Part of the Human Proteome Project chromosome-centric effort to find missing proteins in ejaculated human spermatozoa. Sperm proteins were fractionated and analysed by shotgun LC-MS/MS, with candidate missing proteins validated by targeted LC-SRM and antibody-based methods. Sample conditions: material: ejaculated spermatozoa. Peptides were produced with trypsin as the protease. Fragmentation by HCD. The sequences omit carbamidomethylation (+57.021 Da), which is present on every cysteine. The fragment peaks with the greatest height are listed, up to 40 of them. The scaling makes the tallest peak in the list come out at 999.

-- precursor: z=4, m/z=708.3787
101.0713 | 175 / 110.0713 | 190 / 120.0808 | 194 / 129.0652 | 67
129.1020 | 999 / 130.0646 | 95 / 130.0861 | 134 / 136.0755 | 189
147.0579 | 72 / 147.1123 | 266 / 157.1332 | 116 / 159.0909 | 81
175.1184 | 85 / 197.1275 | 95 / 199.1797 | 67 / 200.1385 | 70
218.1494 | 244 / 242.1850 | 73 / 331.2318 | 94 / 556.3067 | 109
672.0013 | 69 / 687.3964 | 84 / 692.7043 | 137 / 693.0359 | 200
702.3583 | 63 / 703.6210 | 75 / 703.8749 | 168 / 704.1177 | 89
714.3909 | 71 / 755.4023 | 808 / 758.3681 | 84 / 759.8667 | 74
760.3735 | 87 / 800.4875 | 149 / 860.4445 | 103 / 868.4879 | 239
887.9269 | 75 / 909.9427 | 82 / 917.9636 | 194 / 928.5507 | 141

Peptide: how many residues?
24 residues long.

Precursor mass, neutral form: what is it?
First m/z − 1.00728, then × 4: 2829.486 Da.

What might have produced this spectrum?
ALAREVDLKDYEDQQKQLEQVIAK - secure, 99%

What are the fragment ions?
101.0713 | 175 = Imm-Q / 110.0713 | 190 = none / 120.0808 | 194 = none / 129.0652 | 67 = none
129.1020 | 999 = y1-H2O / 130.0646 | 95 = none / 130.0861 | 134 = y1-NH3 / 136.0755 | 189 = Imm-Y
147.0579 | 72 = none / 147.1123 | 266 = y1 / 157.1332 | 116 = a2 / 159.0909 | 81 = none
175.1184 | 85 = none / 197.1275 | 95 = none / 199.1797 | 67 = none / 200.1385 | 70 = y2-H2O
218.1494 | 244 = y2 / 242.1850 | 73 = int LK / 331.2318 | 94 = y3 / 556.3067 | 109 = b10^2
672.0013 | 69 = none / 687.3964 | 84 = y6 / 692.7043 | 137 = y17^3 / 693.0359 | 200 = y17^3 13C
702.3583 | 63 = b12^2 / 703.6210 | 75 = none / 703.8749 | 168 = prec-H2O^4 / 704.1177 | 89 = prec-NH3^4
714.3909 | 71 = y12^2 / 755.4023 | 808 = b7 / 758.3681 | 84 = none / 759.8667 | 74 = b13^2
760.3735 | 87 = b13^2 13C / 800.4875 | 149 = y7 / 860.4445 | 103 = y14^2 / 868.4879 | 239 = b8
887.9269 | 75 = b15^2 / 909.9427 | 82 = none / 917.9636 | 194 = y15^2 / 928.5507 | 141 = y8

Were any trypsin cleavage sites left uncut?
3 altogether: after R4, K9 and K16.